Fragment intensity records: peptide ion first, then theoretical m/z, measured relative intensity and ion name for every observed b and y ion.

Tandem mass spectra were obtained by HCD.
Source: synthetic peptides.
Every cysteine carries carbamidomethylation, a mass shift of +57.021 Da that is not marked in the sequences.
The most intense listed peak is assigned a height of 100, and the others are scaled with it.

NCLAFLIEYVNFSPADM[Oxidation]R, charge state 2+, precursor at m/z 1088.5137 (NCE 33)
175.12	25 [y(1)]
275.08	88 [b(2)]
322.15	59 [y(2)]
388.16	100 [b(3)]
459.20	94 [b(4)]
605.27	43 [y(5)]
606.27	52 [b(5)]
692.30	44 [y(6)]
719.35	37 [b(6)]
839.37	10 [y(7)]
953.41	50 [y(8)]
961.48	11 [b(8)]
1052.48	29 [y(9)]
1215.55	32 [y(10)]
1344.59	50 [y(11)]
1457.67	25 [y(12)]
1570.76	8 [y(13)]

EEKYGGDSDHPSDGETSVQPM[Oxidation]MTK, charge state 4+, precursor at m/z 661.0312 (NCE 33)
147.11	9 [y(1)]
248.16	6 [y(2)]
259.09	5 [b(2)]
312.15	11 [y(5)²⁺]
379.20	4 [y(3)]
526.24	8 [y(4)]
550.25	9 [b(4)]
607.27	2 [b(5)]
623.29	100 [y(5)]
709.28	6 [b(13)²⁺]
737.79	12 [b(14)²⁺]
751.35	17 [y(6)]
802.31	16 [b(15)²⁺]
850.42	12 [y(7)]
852.83	7 [b(16)²⁺]
896.35	11 [b(17)²⁺]
1118.44	7 [b(10)]

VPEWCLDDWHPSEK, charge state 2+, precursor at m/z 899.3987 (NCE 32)
147.11	7 [y(1)]
197.13	16 [b(2)]
276.16	5 [y(2)]
326.17	17 [b(3)]
363.19	10 [y(3)]
460.24	100 [y(4)]
597.30	16 [y(5)]
736.82	12 [y(11)²⁺]
783.38	19 [y(6)]
801.34	11 [y(12)²⁺]
849.86	49 [y(13)²⁺]
898.41	10 [y(7)]
900.39	6 [b(7)]
1013.43	34 [y(8)]
1015.42	7 [b(8)]
1126.52	24 [y(9)]
1286.55	31 [y(10)]
1472.63	19 [y(11)]
1601.67	10 [y(12)]

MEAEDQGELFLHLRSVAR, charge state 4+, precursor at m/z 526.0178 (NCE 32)
175.12	8 [y(1)]
216.63	1 [y(4)²⁺]
246.16	1 [y(2)]
261.09	27 [b(2)]
280.17	2 [y(7)³⁺]
294.68	1 [y(5)²⁺]
317.87	1 [y(8)³⁺]
332.13	10 [b(3)]
351.22	5 [y(6)²⁺]
366.89	4 [y(9)³⁺]
404.58	7 [y(10)³⁺]
419.75	19 [y(7)²⁺]
432.26	3 [y(4)]
447.60	1 [y(11)³⁺]
461.17	7 [b(4)]
466.61	4 [y(12)³⁺]
476.30	38 [y(8)²⁺]
547.63	4 [y(14)³⁺]
549.83	96 [y(9)²⁺]
576.20	9 [b(5)]
590.65	2 [y(15)³⁺]
606.37	100 [y(10)²⁺]
614.33	6 [y(16)³⁺]
657.34	1 [y(17)³⁺]
670.89	29 [y(11)²⁺]
699.40	93 [y(12)²⁺]
704.26	1 [b(6)]
761.28	4 [b(7)]
763.43	18 [y(13)²⁺]
820.95	33 [y(14)²⁺]
885.47	7 [y(15)²⁺]
890.32	3 [b(8)]
920.99	1 [y(16)²⁺]

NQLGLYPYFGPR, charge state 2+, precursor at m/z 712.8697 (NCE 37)
175.12	9 [y(1)]
243.11	99 [b(2)]
272.17	6 [y(2)]
329.19	13 [y(3)]
356.19	24 [b(3)]
368.69	2 [y(6)²⁺]
413.21	12 [b(4)]
450.22	1 [y(7)²⁺]
476.26	10 [y(4)]
526.30	2 [b(5)]
639.32	5 [y(5)]
689.36	1 [b(6)]
736.38	92 [y(6)]
899.44	54 [y(7)]
1012.53	18 [y(8)]
1069.55	100 [y(9)]
1182.63	58 [y(10)]

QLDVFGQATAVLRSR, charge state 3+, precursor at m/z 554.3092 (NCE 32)
175.12	5 [y(1)]
242.15	4 [b(2)]
262.15	1 [y(2)]
351.22	1 [y(6)²⁺]
357.18	2 [b(3)]
401.75	2 [y(7)²⁺]
437.27	5 [y(8)²⁺]
456.25	1 [b(4)]
501.30	5 [y(9)²⁺]
529.81	64 [y(10)²⁺]
603.34	100 [y(11)²⁺]
630.40	1 [y(5)]
652.88	27 [y(12)²⁺]
710.39	74 [y(13)²⁺]
766.93	10 [y(14)²⁺]
802.49	1 [y(7)]
873.53	1 [y(8)]

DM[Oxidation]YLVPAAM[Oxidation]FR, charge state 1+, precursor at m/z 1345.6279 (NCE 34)
175.12	100 [y(1)]
263.07	19 [b(2)]
322.19	61 [y(2)]
426.13	46 [b(3)]
539.22	41 [b(4)]
638.29	37 [b(5)]
708.35	22 [y(6)]
735.34	18 [b(6)]
1230.60	26 [y(10)]

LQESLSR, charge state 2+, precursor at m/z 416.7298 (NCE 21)
175.12	1 [y(1)]
231.64	1 [y(4)²⁺]
242.15	44 [b(2)]
262.15	5 [y(2)]
360.19	13 [y(6)²⁺]
371.19	6 [b(3)]
375.24	3 [y(3)]
458.22	1 [b(4)]
462.27	17 [y(4)]
571.31	1 [b(5)]
591.31	100 [y(5)]
719.37	12 [y(6)]

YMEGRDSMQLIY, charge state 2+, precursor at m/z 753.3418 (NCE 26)
182.08	8 [y(1)]
295.11	7 [b(2)]
295.17	27 [y(2)]
408.25	2 [y(3)]
420.17	1 [b(7)²⁺]
424.15	3 [b(3)]
485.69	2 [b(8)²⁺]
536.31	1 [y(4)]
549.72	82 [b(9)²⁺]
606.26	74 [b(10)²⁺]
637.28	2 [b(5)]
662.80	9 [b(11)²⁺]
752.30	3 [b(6)]
839.34	3 [b(7)]
970.38	13 [b(8)]
1082.53	3 [y(9)]
1098.43	56 [b(9)]
1211.52	100 [b(10)]
1324.60	8 [b(11)]
1342.61	1 [y(11)]

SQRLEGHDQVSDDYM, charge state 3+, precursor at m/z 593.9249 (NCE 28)
150.06	46 [y(1)]
216.10	1 [b(2)]
313.12	5 [y(2)]
372.20	1 [b(3)]
404.71	1 [b(7)²⁺]
462.22	5 [b(8)²⁺]
526.25	30 [b(9)²⁺]
575.78	24 [b(10)²⁺]
614.33	5 [b(5)]
619.30	7 [b(11)²⁺]
671.35	3 [b(6)]
676.81	12 [b(12)²⁺]
734.33	100 [b(13)²⁺]
808.41	5 [b(7)]
815.86	14 [b(14)²⁺]
923.43	5 [b(8)]
1051.49	2 [b(9)]
1150.56	1 [b(10)]
1467.65	1 [b(13)]

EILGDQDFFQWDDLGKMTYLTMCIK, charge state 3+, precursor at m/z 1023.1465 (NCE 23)
243.13	50 [b(2)]
356.22	21 [b(3)]
765.40	27 [y(6)]
787.39	13 [y(13)²⁺]
928.46	23 [y(7)]
937.95	33 [y(15)²⁺]
1001.98	41 [y(16)²⁺]
1029.51	17 [y(8)]
1065.49	19 [b(9)]
1075.51	50 [y(17)²⁺]
1149.04	27 [y(18)²⁺]
1160.55	23 [y(9)]
1206.56	68 [y(19)²⁺]
1270.59	28 [y(20)²⁺]
1328.10	19 [y(21)²⁺]
1356.61	100 [y(22)²⁺]
1413.15	58 [y(23)²⁺]
1722.76	13 [b(14)]